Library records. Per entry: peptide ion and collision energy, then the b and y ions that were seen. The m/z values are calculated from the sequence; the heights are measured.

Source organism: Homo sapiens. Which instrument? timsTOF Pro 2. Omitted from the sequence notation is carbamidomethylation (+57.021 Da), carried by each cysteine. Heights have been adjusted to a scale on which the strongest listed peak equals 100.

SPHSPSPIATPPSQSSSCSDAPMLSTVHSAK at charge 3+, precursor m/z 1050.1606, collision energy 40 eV
305.182	60 = y3,
409.183	51 = b4,
571.305	86 = y11²⁺,
779.878	78 = b16²⁺,
795.866	100 = y15²⁺,
803.405	48 = b8,
975.489	88 = b10,
1141.603	30 = y11,
1173.539	63 = y23²⁺,
1354.120	29 = b27²⁺

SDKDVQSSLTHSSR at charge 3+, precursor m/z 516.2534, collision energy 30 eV
349.183	98 = y3,
394.206	93 = y7²⁺,
437.723	100 = y8²⁺,
446.188	58 = b4,
486.242	36 = y4,
501.752	35 = y9²⁺,
551.286	46 = y10²⁺,
587.290	39 = y5,
608.799	90 = y11²⁺,
643.305	13 = b12²⁺,
673.315	58 = b6,
700.374	41 = y6,
787.406	52 = y7,
847.379	32 = b8,
874.438	34 = y8,
960.463	69 = b9,
1002.496	19 = y9

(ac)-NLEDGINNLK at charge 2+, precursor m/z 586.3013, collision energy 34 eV
260.197	46 = y2,
270.145	87 = b2,
374.240	67 = y3,
399.187	100 = b3,
773.415	52 = y7,
798.363	51 = b7,
902.458	28 = y8,
912.406	29 = b8,
1025.490	38 = b9

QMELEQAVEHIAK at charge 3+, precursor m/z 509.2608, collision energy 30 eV
331.234	100 = y3,
448.253	78 = y8²⁺,
468.293	68 = y4,
569.317	87 = y10²⁺,
597.336	60 = y5,
631.276	76 = b5,
633.838	74 = y11²⁺,
696.404	96 = y6,
699.358	63 = y12²⁺,
759.334	62 = b6,
767.441	45 = y7,
830.371	33 = b7,
895.500	55 = y8,
1137.626	10 = y10

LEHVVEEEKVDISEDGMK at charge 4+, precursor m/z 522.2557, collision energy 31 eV
278.153	39 = y2,
289.668	16 = b5²⁺,
335.175	69 = y3,
380.193	85 = b3,
450.202	60 = y4,
479.261	100 = b4,
578.330	70 = b5,
579.244	78 = y5,
654.328	83 = b11²⁺,
666.276	46 = y6,
707.372	18 = b6,
836.415	31 = b7,
894.387	37 = y8,
965.457	50 = b8,
993.456	43 = y9